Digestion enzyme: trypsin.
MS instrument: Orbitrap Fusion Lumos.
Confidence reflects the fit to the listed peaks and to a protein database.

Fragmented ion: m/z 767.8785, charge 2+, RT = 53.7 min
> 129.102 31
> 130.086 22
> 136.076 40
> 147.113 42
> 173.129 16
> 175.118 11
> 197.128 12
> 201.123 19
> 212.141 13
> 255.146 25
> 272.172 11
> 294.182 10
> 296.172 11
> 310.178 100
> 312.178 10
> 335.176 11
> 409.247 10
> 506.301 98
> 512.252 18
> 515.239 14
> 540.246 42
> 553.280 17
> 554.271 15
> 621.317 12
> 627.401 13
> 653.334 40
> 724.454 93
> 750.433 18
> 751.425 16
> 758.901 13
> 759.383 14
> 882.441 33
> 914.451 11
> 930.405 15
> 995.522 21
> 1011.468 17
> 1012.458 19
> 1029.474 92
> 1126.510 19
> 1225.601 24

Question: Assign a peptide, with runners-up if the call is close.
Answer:
1. VTSDHINFDPVYK: 0.99

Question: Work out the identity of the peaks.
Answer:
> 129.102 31 y(1)-18
> 130.086 22 y(1)-17
> 136.076 40 Y immonium
> 147.113 42 y(1)
> 173.129 16 a(2)
> 175.118 11 unknown
> 197.128 12 internal PV
> 201.123 19 b(2)
> 212.141 13 unknown
> 255.146 25 unknown
> 272.172 11 unknown
> 294.182 10 unknown
> 296.172 11 unknown
> 310.178 100 y(2)
> 312.178 10 unknown
> 335.176 11 unknown
> 409.247 10 y(3)
> 506.301 98 y(4)
> 512.252 18 a(5)
> 515.239 14 b(9)^2
> 540.246 42 b(5)
> 553.280 17 unknown
> 554.271 15 unknown
> 621.317 12 y(5)
> 627.401 13 unknown
> 653.334 40 b(6)
> 724.454 93 unknown
> 750.433 18 unknown
> 751.425 16 unknown
> 758.901 13 unknown
> 759.383 14 precursor-17^2
> 882.441 33 y(7)
> 914.451 11 b(8)
> 930.405 15 unknown
> 995.522 21 y(8)
> 1011.468 17 b(9)-18
> 1012.458 19 b(9)-17
> 1029.474 92 b(9)
> 1126.510 19 b(10)
> 1225.601 24 b(11)

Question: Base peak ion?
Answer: You are looking at y(2) at m/z 310.178, which corresponds to the last 2 residues (YK), charge 1+.

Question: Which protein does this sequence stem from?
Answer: Interleukin-6 receptor subunit beta (IL6ST, P40189), residues 207 to 219.